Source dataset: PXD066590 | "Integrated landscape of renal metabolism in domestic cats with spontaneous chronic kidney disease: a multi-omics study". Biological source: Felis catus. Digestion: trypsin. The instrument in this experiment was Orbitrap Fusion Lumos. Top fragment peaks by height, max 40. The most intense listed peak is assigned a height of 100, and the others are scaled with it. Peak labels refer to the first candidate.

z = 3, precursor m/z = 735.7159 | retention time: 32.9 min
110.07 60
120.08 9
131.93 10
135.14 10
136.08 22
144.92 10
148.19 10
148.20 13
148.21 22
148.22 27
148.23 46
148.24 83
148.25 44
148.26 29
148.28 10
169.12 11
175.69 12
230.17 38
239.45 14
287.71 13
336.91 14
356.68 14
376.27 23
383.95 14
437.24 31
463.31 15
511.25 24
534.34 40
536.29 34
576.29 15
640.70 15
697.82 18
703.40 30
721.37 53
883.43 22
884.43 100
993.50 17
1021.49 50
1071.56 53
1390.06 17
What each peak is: y1 +K[+229.1629] 376.27, y2 +S 463.31, y3 +A 534.34, y6++ +HSD 437.24, y8 +PT 1071.56, y8++ 536.29, b4 721.37, b5 +Y 884.43, b6 +H 1021.49, b6++ 511.25, a6 993.50, Imm-H 110.07, Imm-F 120.08, Imm-Y 136.08, cleaved tag 230.17
What it could be: {"[+229.1629]-NTEFYHIPTHSDASK[+229.1629]": "secure"}
Chemical formula: C93[13C]8H151N23[15N]2O30 | Theoretical neutral mass: 2204.1268 Da | Error: -0.4 ppm | Matched intensity: 52% | Protein match: PDZ and LIM domain 5 (PDLIM5, A0ABI7XWW3) | Location: 247-261 | Species: Felis catus